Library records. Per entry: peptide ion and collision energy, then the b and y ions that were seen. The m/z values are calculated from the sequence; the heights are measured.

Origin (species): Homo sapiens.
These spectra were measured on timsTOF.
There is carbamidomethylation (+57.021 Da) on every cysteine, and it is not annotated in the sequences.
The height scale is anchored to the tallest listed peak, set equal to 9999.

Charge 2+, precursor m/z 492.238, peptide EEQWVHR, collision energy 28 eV
809.358: 2073 "b6"
725.384: 2015 "y5"
672.299: 2073 "b5"
573.230: 2073 "b4"
411.246: 9999 "y3"
312.178: 2243 "y2"
259.092: 1426 "b2"

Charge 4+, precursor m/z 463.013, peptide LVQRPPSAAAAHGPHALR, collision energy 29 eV
1255.665: 2500 "y13"
1158.613: 2341 "y12"
1000.544: 3095 "y10"
929.506: 2103 "y9"
868.477: 2221 "y17²⁺"
858.469: 5556 "y8"
787.432: 6152 "y7"
781.421: 4484 "b16²⁺"
677.373: 3056 "b14²⁺"
676.863: 4206 "y14²⁺"
650.373: 9999 "y6"
628.847: 2976 "b13²⁺"
594.372: 2380 "b5"
593.352: 3571 "y5"
579.810: 3254 "y12²⁺"
536.294: 2420 "y11²⁺"
500.775: 4721 "y10²⁺"
496.288: 3215 "b10²⁺"
465.257: 4443 "y9²⁺"
429.738: 3691 "y8²⁺"
394.220: 5317 "y7²⁺"
359.240: 4047 "y3"
341.218: 2856 "b3"
325.690: 3769 "y6²⁺"
288.203: 2658 "y2"

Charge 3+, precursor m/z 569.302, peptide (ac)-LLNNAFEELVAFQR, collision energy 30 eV
1086.547: 3142 "b9"
991.521: 4240 "y8"
973.463: 2408 "b8"
862.478: 2827 "y7"
844.420: 2251 "b7"
733.436: 7172 "y6"
715.377: 4555 "b6"
620.352: 9999 "y5"
568.309: 6020 "b5"
521.283: 8061 "y4"
497.272: 2722 "b4"
450.246: 3664 "y3"
383.229: 2671 "b3"
303.178: 4921 "y2"

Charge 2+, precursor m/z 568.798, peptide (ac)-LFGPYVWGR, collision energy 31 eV
981.494: 5722 "y8"
834.426: 9999 "y7"
777.404: 6327 "y6"
719.376: 896 "b6"
680.352: 4104 "y5"
620.308: 1300 "b5"
517.288: 3296 "y4"
418.220: 6039 "y3"
360.192: 2600 "b3"
303.170: 1618 "b2"

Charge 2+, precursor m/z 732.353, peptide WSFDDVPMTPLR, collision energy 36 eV
1277.620: 804 "y11"
1190.587: 1035 "y10"
1079.450: 563 "b9"
1043.519: 1176 "y9"
928.492: 1196 "y8"
813.465: 4111 "y7"
750.309: 1236 "b6"
714.397: 9999 "y6"
651.241: 1196 "b5"
617.344: 673 "y5"
536.214: 653 "b4"
486.303: 774 "y4"
421.187: 1427 "b3"
385.256: 734 "y3"
274.119: 864 "b2"

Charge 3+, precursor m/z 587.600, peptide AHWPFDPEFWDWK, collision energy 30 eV
1122.489: 3332 "y8"
1007.462: 8485 "y7"
980.426: 5078 "b8"
910.409: 6059 "y6"
851.383: 2046 "b7"
781.367: 9848 "y5"
754.331: 7729 "b6"
639.304: 4091 "b5"
635.282: 2046 "y9²⁺"
634.298: 8861 "y4"
504.235: 7880 "y7²⁺"
492.235: 9013 "b4"
490.717: 9999 "b8²⁺"
448.219: 4772 "y3"
395.183: 5986 "b3"
333.192: 8861 "y2"
209.103: 6513 "b2"

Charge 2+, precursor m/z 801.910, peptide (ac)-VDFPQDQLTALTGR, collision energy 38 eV
1346.706: 4272 "y12"
1199.638: 2563 "y11"
1157.547: 2478 "b10"
1102.585: 4016 "y10"
985.463: 3034 "b8"
974.527: 3547 "y9"
872.378: 3589 "b7"
859.500: 2307 "y8"
744.320: 1581 "b6"
731.441: 3930 "y7"
629.293: 4401 "b5"
618.357: 2435 "y6"
501.234: 2734 "b4"
446.272: 3803 "y4"
404.182: 4614 "b3"
333.188: 5727 "y3"
232.140: 9999 "y2"

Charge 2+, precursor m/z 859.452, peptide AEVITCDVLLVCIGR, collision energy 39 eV
1418.749: 3137 "y12"
1305.665: 9213 "y11"
1213.650: 9018 "b11"
1204.618: 5390 "y10"
1114.581: 3332 "b10"
1044.587: 7548 "y9"
1001.497: 4314 "b9"
929.560: 7841 "y8"
888.413: 5097 "b8"
830.492: 5195 "y7"
789.345: 4902 "b7"
717.408: 8822 "y6"
604.324: 4314 "y5"
505.255: 9999 "y4"
413.239: 6371 "b4"
300.155: 5688 "b3"